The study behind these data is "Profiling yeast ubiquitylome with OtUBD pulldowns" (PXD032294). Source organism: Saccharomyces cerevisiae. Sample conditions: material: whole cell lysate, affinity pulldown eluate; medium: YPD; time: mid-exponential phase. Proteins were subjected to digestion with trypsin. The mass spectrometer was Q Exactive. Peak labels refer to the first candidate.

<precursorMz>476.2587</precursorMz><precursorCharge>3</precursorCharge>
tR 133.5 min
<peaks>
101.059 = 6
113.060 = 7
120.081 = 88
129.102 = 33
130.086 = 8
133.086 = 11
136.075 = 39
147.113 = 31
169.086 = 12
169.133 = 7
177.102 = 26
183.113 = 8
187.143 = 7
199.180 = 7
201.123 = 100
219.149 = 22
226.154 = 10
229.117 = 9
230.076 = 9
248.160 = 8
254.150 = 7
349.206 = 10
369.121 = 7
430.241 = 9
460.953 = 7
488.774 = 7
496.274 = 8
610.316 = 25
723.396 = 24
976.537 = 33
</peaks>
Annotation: 147.113 -> y1 | 248.160 -> y2 | 349.206 -> y3 | 496.274 -> y4 | 610.316 -> y5 | 723.396 -> y6 | 229.117 -> b2 | 129.102 -> y1-H2O | 130.086 -> y1-NH3 | 976.537 -> y9-H2O | 488.774 -> y9-H2O++ | 201.123 -> a2 | 120.081 -> imm(F)
Best candidate: DLGFGTILNFTTK
Chance of being right: 99%
Alternatives: none in contention
PTMs: none
Formula: C66H103N15O20
Backbone bonds with an ion: 7 of 12
Neutral mass: 1425.754 Da
Residues whose order the peaks leave open: D1-L2, G3-I7